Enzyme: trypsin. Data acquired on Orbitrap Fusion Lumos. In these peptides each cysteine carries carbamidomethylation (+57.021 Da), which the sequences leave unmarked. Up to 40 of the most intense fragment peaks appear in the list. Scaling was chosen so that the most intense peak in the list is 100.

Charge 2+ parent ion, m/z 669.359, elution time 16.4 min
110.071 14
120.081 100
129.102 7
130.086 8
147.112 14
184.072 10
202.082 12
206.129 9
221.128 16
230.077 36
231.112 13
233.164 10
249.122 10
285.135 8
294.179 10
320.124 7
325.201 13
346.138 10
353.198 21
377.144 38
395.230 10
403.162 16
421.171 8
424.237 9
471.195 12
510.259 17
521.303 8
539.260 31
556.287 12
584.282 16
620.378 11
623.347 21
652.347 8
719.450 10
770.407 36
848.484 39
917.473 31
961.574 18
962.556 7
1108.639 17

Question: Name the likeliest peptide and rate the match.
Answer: NDFLEVVNFLK
Posterior probability: 0.99

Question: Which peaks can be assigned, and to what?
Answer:
m/z 120.081: imm(F)
m/z 129.102: y1-H2O
m/z 130.086: y1-NH3
m/z 147.112: y1
m/z 202.082: a2
m/z 230.077: b2
m/z 377.144: b3
m/z 521.303: y4
m/z 620.378: y5
m/z 719.450: y6
m/z 848.484: y7
m/z 961.574: y8
m/z 1108.639: y9

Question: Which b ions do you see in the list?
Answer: b2 and b3.

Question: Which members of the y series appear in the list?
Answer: y1, y4, y5, y6, y7, y8 and y9.